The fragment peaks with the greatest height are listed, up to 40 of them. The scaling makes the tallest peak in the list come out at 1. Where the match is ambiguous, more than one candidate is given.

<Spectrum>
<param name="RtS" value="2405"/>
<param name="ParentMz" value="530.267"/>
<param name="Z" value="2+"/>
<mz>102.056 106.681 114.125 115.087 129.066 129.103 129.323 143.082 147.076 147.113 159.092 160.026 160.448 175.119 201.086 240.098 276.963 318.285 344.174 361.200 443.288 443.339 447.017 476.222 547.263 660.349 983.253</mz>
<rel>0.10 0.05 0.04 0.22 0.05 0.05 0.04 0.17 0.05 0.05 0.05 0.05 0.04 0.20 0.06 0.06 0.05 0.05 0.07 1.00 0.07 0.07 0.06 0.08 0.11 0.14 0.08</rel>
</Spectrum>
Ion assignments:
m/z 175.119: y1 +R
m/z 361.200: y2 +W
m/z 476.222: y3 +D
m/z 547.263: y4 +A
m/z 660.349: y5 +L
m/z 143.082: b2 +AA
m/z 344.174: y2-NH3
m/z 115.087: a2
m/z 201.086: int AE
m/z 102.056: imm(E)
m/z 159.092: imm(W)
Assignment: AAEQLADWR - near certain, 99%
Modified residues: none
Theoretical neutral mass: 1058.5145 Da
Bonds covered: 6 of 8
Protein: Uncharacterized protein (HMPREF9195_00920, A0AA87NTH5)
Position in protein: 562-570
Observed mass: 1058.519 Da

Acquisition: Sample details: material: cell pellet. Protein cleavage by trypsin. Instrument used: Q Exactive.